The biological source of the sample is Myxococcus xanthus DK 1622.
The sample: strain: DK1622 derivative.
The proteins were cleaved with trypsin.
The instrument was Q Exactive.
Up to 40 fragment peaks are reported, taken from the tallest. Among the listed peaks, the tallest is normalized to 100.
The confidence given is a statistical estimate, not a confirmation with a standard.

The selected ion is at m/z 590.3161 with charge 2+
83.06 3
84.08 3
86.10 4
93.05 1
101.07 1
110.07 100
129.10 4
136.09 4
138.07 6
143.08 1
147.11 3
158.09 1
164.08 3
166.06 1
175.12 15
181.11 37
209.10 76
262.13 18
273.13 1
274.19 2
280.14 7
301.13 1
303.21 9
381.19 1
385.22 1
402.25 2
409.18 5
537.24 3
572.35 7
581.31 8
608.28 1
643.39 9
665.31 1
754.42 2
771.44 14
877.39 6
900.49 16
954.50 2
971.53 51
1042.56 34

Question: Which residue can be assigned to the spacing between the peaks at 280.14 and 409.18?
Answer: Gap 129.04: glutamate (E), residue mass 129.04.

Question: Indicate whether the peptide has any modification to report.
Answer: None.

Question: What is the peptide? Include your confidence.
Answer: HAAEQAGLQVR
Estimated confidence: almost certain, 99%

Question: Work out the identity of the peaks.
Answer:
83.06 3 ?
84.08 3 ?
86.10 4 imm. L/I
93.05 1 ?
101.07 1 imm. Q
110.07 100 imm. H
129.10 4 ?
136.09 4 ?
138.07 6 ?
143.08 1 AA internal
147.11 3 ?
158.09 1 y1-NH3
164.08 3 ?
166.06 1 ?
175.12 15 y1
181.11 37 a2
209.10 76 b2
262.13 18 b3-H2O
273.13 1 ?
274.19 2 y2
280.14 7 b3
301.13 1 ?
303.21 9 ?
381.19 1 a4
385.22 1 y3-NH3
402.25 2 y3
409.18 5 b4
537.24 3 b5
572.35 7 y5
581.31 8 parent-H2O^2+
608.28 1 b6
643.39 9 y6
665.31 1 b7
754.42 2 y7-NH3
771.44 14 y7
877.39 6 ?
900.49 16 y8
954.50 2 y9-NH3
971.53 51 y9
1042.56 34 y10

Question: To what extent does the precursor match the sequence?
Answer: We calculate m/z 590.3151, so the error is +1.7 ppm.

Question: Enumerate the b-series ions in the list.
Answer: b2, b3, b4, b5, b6 and b7.

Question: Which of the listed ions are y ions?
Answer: y1, y2, y3, y5, y6, y7, y8, y9 and y10.